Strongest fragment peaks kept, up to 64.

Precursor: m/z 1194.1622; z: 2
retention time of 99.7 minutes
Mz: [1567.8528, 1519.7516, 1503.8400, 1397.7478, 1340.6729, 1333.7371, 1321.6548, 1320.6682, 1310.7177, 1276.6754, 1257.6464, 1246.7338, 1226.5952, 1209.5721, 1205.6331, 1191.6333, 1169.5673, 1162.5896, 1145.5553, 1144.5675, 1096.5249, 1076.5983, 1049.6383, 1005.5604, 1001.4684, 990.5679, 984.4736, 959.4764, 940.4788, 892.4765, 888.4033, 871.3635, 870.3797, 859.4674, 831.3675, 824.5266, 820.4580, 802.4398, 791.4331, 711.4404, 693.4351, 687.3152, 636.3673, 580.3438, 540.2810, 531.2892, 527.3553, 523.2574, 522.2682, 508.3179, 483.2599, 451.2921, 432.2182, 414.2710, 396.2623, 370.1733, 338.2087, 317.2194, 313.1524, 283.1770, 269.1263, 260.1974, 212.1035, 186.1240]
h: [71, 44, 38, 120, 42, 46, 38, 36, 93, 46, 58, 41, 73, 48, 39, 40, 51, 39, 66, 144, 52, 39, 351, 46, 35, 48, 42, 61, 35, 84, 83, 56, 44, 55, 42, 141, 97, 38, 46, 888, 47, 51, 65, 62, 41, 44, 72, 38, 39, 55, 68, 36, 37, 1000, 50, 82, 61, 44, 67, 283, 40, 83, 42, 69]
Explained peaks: 260.1974 -> y2; 317.2194 -> y3; 414.2710 -> y4; 527.3553 -> y5; 711.4404 -> y7; 824.5266 -> y8; 1049.6383 -> y11; 1310.7177 -> y14; 1397.7478 -> y15; 1567.8528 -> y17; 338.2087 -> b3; 451.2921 -> b4; 508.3179 -> b5; 820.4580 -> b8; 990.5679 -> b10; 1191.6333 -> b13; 396.2623 -> y4-H2O; 693.4351 -> y7-H2O; 802.4398 -> b8-H2O; 859.4674 -> b9-H2O; 1320.6682 -> b14-H2O; 1321.6548 -> b14-NH3; 186.1240 -> int GK; 212.1035 -> int PN; 269.1263 -> int GPN; 283.1770 -> int PGK; 313.1524 -> int PNT; 370.1733 -> int GPNT; 483.2599 -> int PNTGL; 580.3438 -> int PSLPGK
Best hit: [-17.0265]-QILLGPNTGLSGGM[+15.9949]PGALPSLPGKI (almost certain)
PTMs: cyclisation to pyroglutamate on the N-terminus and oxidation on M14
Elemental formula: C107H179N27O32S
Calculated monoisotopic mass: 2386.2930 Da
Error: +7.0 ppm
Intensity explained: 70%
Cleavages seen: 14 of 24
Source protein: Mitochondrial import receptor subunit TOM22 homolog (TOMM22, Q9NS69)
Protein positions: 118-142
Species: Homo sapiens
Order not fixed by the main ion series: Q1-L3, P6-T8, G9-L10, P15-A17, P19-S20, K24-I25

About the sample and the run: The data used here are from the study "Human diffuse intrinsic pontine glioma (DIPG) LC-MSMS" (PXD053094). This sample is of Homo sapiens origin. Protease: trypsin. Spectra from Q Exactive HF, fragmentation method HCD.